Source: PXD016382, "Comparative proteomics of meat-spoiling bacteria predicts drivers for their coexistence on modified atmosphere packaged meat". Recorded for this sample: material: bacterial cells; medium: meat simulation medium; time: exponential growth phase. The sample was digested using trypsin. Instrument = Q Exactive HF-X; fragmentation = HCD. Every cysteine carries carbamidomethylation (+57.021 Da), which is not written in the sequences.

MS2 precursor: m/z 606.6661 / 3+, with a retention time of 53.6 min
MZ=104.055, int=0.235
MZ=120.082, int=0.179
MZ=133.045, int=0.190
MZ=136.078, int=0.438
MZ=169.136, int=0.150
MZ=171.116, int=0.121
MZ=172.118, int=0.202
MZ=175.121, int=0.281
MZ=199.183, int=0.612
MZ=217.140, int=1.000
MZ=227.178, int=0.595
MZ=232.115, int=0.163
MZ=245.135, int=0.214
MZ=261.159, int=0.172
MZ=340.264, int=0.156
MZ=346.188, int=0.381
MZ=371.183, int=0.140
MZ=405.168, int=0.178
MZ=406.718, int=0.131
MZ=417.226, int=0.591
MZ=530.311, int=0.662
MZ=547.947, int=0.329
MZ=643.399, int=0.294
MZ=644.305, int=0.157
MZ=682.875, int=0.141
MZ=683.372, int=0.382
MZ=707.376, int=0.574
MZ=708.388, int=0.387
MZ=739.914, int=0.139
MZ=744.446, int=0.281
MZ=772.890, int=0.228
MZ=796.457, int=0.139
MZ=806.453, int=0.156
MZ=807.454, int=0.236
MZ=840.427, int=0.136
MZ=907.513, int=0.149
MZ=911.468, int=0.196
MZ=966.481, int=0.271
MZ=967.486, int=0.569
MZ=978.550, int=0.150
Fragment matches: 175.121 y1 | 346.188 y3 | 417.226 y4 | 530.311 y5 | 643.399 y6 | 744.446 y7 | 907.513 y8 | 978.550 y9 | 807.454 y14^2+ | 644.305 b5 | 371.183 b6^2+ | 840.427 b7 | 911.468 b8 | 104.055 immonium M | 136.078 immonium Y
Sequence: GM[Oxidation]RPWPVAYTLLAGNR
Estimated confidence: 90%
Mods: oxidation on M2 | Formula: C82H128N24O21S | Theoretical neutral mass: 1816.9407 Da | Mass error: +19.7 ppm | Intensity explained: 37% | Bond coverage: 11 of 15 | From protein: Methionyl-tRNA formyltransferase (fmt, A0AAW9KB52) | Residues: 227-242 | Neutral mass: 1816.976 Da | Order not fixed by the main ion series: G1-M2, R3-W5, G14-N15